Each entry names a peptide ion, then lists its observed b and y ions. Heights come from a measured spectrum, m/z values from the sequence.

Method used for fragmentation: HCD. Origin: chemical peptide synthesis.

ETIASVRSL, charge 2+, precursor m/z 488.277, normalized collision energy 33
132.102:20 "y1"
219.134:20 "y2"
231.098:100 "b2"
281.171:10 "y5++"
344.182:10 "b3"
373.232:20 "y7++"
375.235:80 "y3"
474.303:150 "y4"
561.336:689 "y5"
632.373:999 "y6"
745.457:380 "y7"
846.504:40 "y8"

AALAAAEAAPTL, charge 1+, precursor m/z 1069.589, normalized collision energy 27
256.166:50 "b3"
327.203:130 "b4"
330.202:210 "y3"
398.240:300 "b5"
401.239:70 "y4"
469.277:330 "b6"
598.320:579 "b7"
601.319:20 "y6"
669.357:999 "b8"
672.356:20 "y7"
740.394:440 "b9"
837.446:10 "b10"

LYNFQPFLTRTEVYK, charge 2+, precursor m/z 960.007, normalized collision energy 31
147.113:100 "y1"
277.155:140 "b2"
310.176:130 "y2"
391.198:230 "b3"
409.245:20 "y3"
538.266:90 "b4"
627.348:100 "y10++"
666.325:30 "b5"
795.436:20 "y6"
821.933:70 "y13++"
896.484:60 "y7"
903.465:40 "y14++"
1009.568:50 "y8"
1156.636:40 "y9"
1253.689:999 "y10"
1381.726:140 "b11"
1510.769:90 "b12"
1528.816:80 "y12"
1609.837:30 "b13"
1642.859:70 "y13"

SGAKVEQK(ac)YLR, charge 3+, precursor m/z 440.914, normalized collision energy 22
145.061:280 "b2"
175.119:140 "y1"
216.098:30 "b3"
226.137:50 "y3++"
286.656:40 "b6++"
288.203:300 "y2"
311.190:130 "y4++"
344.193:30 "b4"
350.685:90 "b7++"
375.219:90 "y5++"
435.738:400 "b8++"
443.261:90 "b5"
451.266:999 "y3"
553.322:240 "y8++"
572.304:210 "b6"
588.840:809 "y9++"
617.351:969 "y10++"
621.372:460 "y4"
700.362:140 "b7"
749.430:70 "y5"
870.468:100 "b8"
878.473:60 "y6"
977.541:60 "y7"

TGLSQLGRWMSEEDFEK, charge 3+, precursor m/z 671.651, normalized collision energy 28
147.113:50 "y1"
159.076:130 "b2"
272.160:90 "b3"
276.155:20 "y2"
359.193:40 "b4"
407.233:20 "b8++"
423.224:60 "y3"
487.251:30 "b5"
500.272:30 "b9++"
538.251:30 "y4"
600.335:10 "b6"
667.293:40 "y5"
678.798:30 "y10++"
707.309:340 "y11++"
763.851:310 "y12++"
796.336:30 "y6"
813.458:20 "b8"
827.880:250 "y13++"
871.396:999 "y14++"
883.368:160 "y7"
927.938:200 "y15++"
956.449:180 "y16++"
999.537:20 "b9"
1014.408:40 "y8"
1200.488:20 "y9"

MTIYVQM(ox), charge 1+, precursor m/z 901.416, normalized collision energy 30
166.053:206 "y1"
233.095:304 "b2"
294.112:999 "y2"
346.180:565 "b3"
393.180:391 "y3"
509.243:402 "b4"
556.244:185 "y4"
608.311:109 "b5"

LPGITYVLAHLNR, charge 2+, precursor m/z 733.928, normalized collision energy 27
175.119:26 "y1"
211.144:51 "b2"
268.166:154 "b3"
289.162:51 "y2"
381.250:154 "b4"
402.246:51 "y3"
482.297:77 "b5"
539.305:128 "y4"
543.806:51 "y9++"
600.348:51 "y10++"
610.342:230 "y5"
628.859:128 "y11++"
645.361:51 "b6"
677.385:999 "y12++"
723.426:282 "y6"
744.429:77 "b7"
822.494:179 "y7"
857.513:26 "b8"
928.550:26 "b9"
985.558:230 "y8"
1065.609:51 "b10"
1086.605:563 "y9"
1199.690:26 "y10"
1256.711:179 "y11"
1292.736:26 "b12"

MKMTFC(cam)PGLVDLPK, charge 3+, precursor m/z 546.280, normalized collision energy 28
147.113:30 "y1"
244.166:260 "y2"
260.143:60 "b2"
286.176:30 "y5++"
320.153:30 "b5++"
357.250:130 "y3"
400.169:120 "b6++"
419.755:929 "y8++"
472.277:160 "y4"
477.206:40 "b8++"
492.231:70 "b4"
499.771:140 "y9++"
533.748:10 "b9++"
571.345:390 "y5"
639.299:170 "b5"
684.429:180 "y6"
741.451:290 "y7"
753.396:90 "y13++"
799.330:190 "b6"
838.503:999 "y8"
953.404:90 "b8"
998.534:20 "y9"
1066.488:30 "b9"

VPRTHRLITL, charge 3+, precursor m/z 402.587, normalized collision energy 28
132.102:120 "y1"
233.150:60 "y2"
374.222:90 "b6++"
430.764:100 "b7++"
487.306:220 "b8++"
505.317:20 "y8++"
537.830:240 "b9++"
553.843:999 "y9++"
615.419:10 "y5"

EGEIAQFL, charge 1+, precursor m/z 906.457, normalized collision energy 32
132.102:250 "y1"
187.071:240 "b2"
279.170:440 "y2"
316.114:999 "b3"
407.229:110 "y3"
429.198:240 "b4"
478.266:40 "y4"
500.235:280 "b5"
628.294:190 "b6"
775.362:90 "b7"